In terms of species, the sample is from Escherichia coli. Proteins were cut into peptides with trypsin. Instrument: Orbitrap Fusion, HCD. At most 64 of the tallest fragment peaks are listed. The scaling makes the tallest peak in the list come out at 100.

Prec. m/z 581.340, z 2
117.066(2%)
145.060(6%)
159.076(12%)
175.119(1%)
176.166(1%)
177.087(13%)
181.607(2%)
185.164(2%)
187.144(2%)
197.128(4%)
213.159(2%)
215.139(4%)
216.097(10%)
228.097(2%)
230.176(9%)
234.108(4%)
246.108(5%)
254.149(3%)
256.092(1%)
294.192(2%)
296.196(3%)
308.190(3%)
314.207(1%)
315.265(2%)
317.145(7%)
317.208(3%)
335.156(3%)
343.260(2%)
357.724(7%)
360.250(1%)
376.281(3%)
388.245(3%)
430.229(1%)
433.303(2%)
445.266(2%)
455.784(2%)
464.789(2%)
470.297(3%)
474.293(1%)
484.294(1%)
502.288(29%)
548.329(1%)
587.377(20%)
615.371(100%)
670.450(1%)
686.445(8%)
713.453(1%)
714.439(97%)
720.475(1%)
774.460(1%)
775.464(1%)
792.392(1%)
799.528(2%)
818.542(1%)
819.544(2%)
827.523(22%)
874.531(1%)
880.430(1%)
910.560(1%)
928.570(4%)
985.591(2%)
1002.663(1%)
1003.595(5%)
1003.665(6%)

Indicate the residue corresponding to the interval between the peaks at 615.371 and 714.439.
The gap equals 99.068 and corresponds to valine (V), which has a residue mass of 99.068.

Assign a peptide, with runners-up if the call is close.
(tmt)-SAGGIVLTGSA - near certain, 99%

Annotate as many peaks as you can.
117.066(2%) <int. GS-CO>
145.060(6%) <int. GS>
159.076(12%) <y2-H2O>
175.119(1%) <unknown>
176.166(1%) <unknown>
177.087(13%) <y2>
181.607(2%) <unknown>
185.164(2%) <int. IV-CO>
187.144(2%) <int. LT-CO>
197.128(4%) <int. LT-H2O>
213.159(2%) <int. IV>
215.139(4%) <int. LT>
216.097(10%) <y3-H2O>
228.097(2%) <int. TGS-H2O>
230.176(9%) <unknown>
234.108(4%) <y3>
246.108(5%) <int. TGS>
254.149(3%) <unknown>
256.092(1%) <unknown>
294.192(2%) <unknown>
296.196(3%) <int. VLT-H2O>
308.190(3%) <unknown>
314.207(1%) <int. VLT>
315.265(2%) <unknown>
317.145(7%) <y4-H2O>
317.208(3%) <b1>
335.156(3%) <y4>
343.260(2%) <unknown>
357.724(7%) <unknown>
360.250(1%) <a2>
376.281(3%) <unknown>
388.245(3%) <b2>
430.229(1%) <y5-H2O>
433.303(2%) <unknown>
445.266(2%) <b3>
455.784(2%) <unknown>
464.789(2%) <unknown>
470.297(3%) <unknown>
474.293(1%) <a4>
484.294(1%) <unknown>
502.288(29%) <b4>
548.329(1%) <unknown>
587.377(20%) <a5>
615.371(100%) <b5>
670.450(1%) <unknown>
686.445(8%) <a6>
713.453(1%) <unknown>
714.439(97%) <b6>
720.475(1%) <unknown>
774.460(1%) <unknown>
775.464(1%) <unknown>
792.392(1%) <unknown>
799.528(2%) <a7>
818.542(1%) <unknown>
819.544(2%) <unknown>
827.523(22%) <b7>
874.531(1%) <unknown>
880.430(1%) <unknown>
910.560(1%) <b8-H2O>
928.570(4%) <b8>
985.591(2%) <b9>
1002.663(1%) <unknown>
1003.595(5%) <unknown>
1003.665(6%) <unknown>

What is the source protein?
Co-chaperonin GroES (groES, P0A6G1), residues 21 to 31.